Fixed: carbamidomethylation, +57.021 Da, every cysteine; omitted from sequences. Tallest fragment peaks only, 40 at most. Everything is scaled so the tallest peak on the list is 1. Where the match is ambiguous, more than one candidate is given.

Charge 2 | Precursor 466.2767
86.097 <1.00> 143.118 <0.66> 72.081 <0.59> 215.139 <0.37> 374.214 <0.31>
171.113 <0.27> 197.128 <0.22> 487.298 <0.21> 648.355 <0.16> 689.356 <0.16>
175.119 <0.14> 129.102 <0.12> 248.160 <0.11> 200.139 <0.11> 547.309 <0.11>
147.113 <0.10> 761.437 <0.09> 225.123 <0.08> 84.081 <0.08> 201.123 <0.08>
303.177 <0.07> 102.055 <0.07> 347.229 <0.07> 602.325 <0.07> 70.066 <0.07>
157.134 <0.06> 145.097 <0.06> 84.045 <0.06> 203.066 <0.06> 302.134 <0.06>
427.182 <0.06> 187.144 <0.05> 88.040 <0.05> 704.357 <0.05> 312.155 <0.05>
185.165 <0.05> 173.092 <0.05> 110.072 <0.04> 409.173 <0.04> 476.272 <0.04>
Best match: AVITAEVTK
Confidence: 99%
Next best: n/a
Formula: C41H74N10O14 | Backbone bonds with an ion: 7 of 8 | Neutral mass: 930.539 Da
Peak annotations: 72.081 (immonium V), 84.045 (immonium E-H2O), 84.081 (immonium K-NH3), 86.097 (immonium L/I), 102.055 (immonium E), 129.102 (y1-H2O), 143.118 (a2), 145.097 (internal-TA-CO), 147.113 (y1), 171.113 (b2), 173.092 (internal-TA), 187.144 (internal-IT-CO), 197.128 (internal-IT-H2O), 201.123 (internal-VT), 215.139 (internal-IT), 248.160 (y2), 302.134 (internal-TAE), 347.229 (y3), 476.272 (y4), 547.309 (y5), 648.355 (y6), 761.437 (y7)

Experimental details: The sample originates from Dicentrarchus labrax. The sample: material: liver; time: 85 days of feeding. Protease for the digest: trypsin. Which instrument? Q Exactive.